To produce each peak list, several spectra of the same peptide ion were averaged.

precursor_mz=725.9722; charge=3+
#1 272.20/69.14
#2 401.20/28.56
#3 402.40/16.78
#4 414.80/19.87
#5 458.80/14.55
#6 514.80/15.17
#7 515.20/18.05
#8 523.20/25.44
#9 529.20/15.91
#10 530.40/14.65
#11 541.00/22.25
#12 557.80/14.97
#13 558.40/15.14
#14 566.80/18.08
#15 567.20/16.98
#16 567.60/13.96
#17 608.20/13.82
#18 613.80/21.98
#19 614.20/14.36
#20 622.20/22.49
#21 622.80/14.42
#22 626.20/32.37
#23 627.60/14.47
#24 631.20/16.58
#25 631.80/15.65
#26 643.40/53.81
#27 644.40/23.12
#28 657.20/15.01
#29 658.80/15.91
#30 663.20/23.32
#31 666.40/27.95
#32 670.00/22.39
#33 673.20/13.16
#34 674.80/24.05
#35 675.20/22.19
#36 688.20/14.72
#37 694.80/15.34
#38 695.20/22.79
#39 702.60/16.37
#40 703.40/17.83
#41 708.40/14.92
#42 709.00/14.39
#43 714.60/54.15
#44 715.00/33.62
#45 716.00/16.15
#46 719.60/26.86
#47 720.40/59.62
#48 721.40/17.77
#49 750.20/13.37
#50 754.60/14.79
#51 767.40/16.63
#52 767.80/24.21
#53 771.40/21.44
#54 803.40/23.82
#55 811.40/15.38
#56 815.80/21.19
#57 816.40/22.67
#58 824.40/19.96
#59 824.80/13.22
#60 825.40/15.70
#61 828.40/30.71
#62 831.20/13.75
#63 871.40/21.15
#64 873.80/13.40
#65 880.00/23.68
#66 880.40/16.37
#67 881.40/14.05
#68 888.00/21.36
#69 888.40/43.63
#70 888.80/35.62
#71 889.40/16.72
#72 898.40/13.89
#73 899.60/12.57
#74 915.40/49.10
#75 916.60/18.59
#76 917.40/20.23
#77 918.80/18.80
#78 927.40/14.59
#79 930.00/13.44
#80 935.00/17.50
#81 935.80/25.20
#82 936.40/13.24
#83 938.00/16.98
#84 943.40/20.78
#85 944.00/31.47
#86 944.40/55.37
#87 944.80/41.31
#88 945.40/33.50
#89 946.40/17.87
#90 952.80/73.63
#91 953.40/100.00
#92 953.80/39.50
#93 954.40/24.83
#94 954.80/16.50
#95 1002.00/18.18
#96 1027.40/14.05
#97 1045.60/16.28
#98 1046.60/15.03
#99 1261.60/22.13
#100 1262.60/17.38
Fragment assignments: 272.20 (y2) | 401.20 (y3) | 523.20 (b9++ or y9++) | 529.20 (y4) | 631.20 (b11++) | 643.40 (y5) | 644.40 (y5 isotope) | 657.20 (b6-NH3) | 674.80 (b12++) | 703.40 (b13++) | 767.40 (b14++) | 771.40 (y6) | 803.40 (b7) | 811.40 (y7-NH3) | 824.40 (b15++) | 828.40 (y7) | 888.40 (b16++) | 898.40 (y8-NH3) | 915.40 (y8) | 916.60 (y8 isotope) | 917.40 (b8) | 938.00 (y16++) | 944.00 (b17-H2O++) | 952.80 (b17++) | 1027.40 (b9-H2O or y9-NH3)
Best hit: DGEEDKENQSESGQNQEPR
Est. probability: 99%
Elemental formula: C83H130N28O41; Monoisotopic mass: 2174.8948 Da; From protein: Y-box-binding protein 1 (ybx1, B5DE31); Protein positions: 245-263; Organism: Danio rerio; Stretches of unproven order: D1-E3, E4-E7, Q9-E11, P18-R19

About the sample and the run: Sample organism: Danio rerio. The fragments were produced by CID. MS2 resolution: low (0.5 m/z tolerance).